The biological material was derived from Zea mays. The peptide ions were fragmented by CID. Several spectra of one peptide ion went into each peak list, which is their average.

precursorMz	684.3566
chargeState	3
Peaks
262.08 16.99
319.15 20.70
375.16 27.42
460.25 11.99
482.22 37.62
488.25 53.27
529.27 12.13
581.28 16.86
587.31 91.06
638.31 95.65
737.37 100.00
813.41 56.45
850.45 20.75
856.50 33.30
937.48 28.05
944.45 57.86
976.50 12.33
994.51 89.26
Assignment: NM(ox)IIVPEMIGSIVGVYN(deam)GK
Chance of being right: 0.99
Could also be: -
Modifications: oxidation on M2 and deamidation on N17 | Formula: C91H151N21O28S2 | Share of listed intensity explained: 94% | Backbone bonds with an ion: 14 of 18
Marked peaks:
y3: 319.15
y4: 482.22
y5: 581.28
y6: 638.31
y7: 737.37
y8: 850.45
y9: 937.48
y10: 994.51
b2: 262.08
b3: 375.16
b4: 488.25
b5: 587.31
b7: 813.41
b8: 944.45
y10-H2O: 976.50
a4: 460.25